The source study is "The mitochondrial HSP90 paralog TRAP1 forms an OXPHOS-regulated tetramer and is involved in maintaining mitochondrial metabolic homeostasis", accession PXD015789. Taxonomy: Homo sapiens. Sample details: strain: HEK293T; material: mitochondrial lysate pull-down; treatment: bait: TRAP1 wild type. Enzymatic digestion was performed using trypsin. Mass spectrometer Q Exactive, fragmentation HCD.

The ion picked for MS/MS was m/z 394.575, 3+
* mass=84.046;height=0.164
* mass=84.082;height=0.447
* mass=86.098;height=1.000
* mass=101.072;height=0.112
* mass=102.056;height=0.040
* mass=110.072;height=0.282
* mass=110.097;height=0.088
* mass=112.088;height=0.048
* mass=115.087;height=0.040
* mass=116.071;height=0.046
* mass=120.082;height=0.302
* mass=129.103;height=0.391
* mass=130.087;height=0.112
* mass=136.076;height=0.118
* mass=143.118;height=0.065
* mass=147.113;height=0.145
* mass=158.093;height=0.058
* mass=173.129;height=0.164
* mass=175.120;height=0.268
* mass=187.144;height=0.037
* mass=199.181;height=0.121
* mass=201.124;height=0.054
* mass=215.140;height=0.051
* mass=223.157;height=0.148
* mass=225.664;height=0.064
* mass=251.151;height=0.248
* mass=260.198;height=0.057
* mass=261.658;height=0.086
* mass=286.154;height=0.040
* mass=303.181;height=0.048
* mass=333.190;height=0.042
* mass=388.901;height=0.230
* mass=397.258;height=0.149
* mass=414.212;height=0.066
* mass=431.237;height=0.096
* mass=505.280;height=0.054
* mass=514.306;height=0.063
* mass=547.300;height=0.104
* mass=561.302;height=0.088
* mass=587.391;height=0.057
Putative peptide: unassigned
Neutral mass: 1180.703 Da